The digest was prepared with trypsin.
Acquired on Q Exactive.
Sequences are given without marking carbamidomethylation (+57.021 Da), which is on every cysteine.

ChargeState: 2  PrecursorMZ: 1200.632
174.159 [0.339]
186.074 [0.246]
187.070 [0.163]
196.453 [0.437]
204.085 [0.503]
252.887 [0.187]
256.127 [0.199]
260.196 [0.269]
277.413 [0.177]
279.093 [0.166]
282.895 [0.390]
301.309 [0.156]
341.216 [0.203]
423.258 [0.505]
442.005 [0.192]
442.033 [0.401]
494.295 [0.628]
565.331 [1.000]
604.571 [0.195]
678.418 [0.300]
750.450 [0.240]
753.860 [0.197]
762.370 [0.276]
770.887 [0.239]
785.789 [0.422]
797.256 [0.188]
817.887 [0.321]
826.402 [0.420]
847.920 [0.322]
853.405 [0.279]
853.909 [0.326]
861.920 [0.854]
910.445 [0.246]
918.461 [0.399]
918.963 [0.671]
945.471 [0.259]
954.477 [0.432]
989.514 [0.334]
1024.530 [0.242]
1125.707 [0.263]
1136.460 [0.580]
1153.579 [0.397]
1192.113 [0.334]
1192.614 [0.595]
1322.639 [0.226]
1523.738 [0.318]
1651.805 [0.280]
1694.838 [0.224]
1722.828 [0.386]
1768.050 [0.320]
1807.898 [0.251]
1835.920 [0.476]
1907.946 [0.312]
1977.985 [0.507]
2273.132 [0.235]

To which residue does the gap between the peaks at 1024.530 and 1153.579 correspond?
Observed difference: 129.049. Matching residue: glutamate (E). Residue mass: 129.043.

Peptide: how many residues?
21 residues long.

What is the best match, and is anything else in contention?
PASILQEREEQNQQAIAAYLK - 99%

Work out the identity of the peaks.
b3 = 256.127 | y2 = 260.196 | y3 = 423.258 | y4 = 494.295 | y5 = 565.331 | y6 = 678.418 | b13-NH3^2 = 753.860 | b13^2 = 762.370 | b14-NH3^2 = 817.887 | b14^2 = 826.402 | b15-NH3^2 = 853.405 | b15-NH3^2 iso1 = 853.909 | b15^2 = 861.920 | b16^2 = 918.461 | b16^2 iso1 = 918.963 | b17-NH3^2 = 945.471 | b9 = 1024.530 | b10 = 1153.579 | precursor-NH3^2 = 1192.113 | precursor-NH3^2 iso1 = 1192.614 | b13 = 1523.738 | b14 = 1651.805 | a15 = 1694.838 | b15 = 1722.828 | b16 = 1835.920 | b18 = 1977.985

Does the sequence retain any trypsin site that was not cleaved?
Missed sites: 1, after R8.

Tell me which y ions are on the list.
y2, y3, y4, y5 and y6.

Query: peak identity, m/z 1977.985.
The ion b18 gives the peak at m/z 1977.985; it corresponds to the first 18 residues (PASILQEREEQNQQAIAA), charge 1+.

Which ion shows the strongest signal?
The identity of the m/z 565.331 peak is y5: the last 5 residues (AAYLK), charge 1+.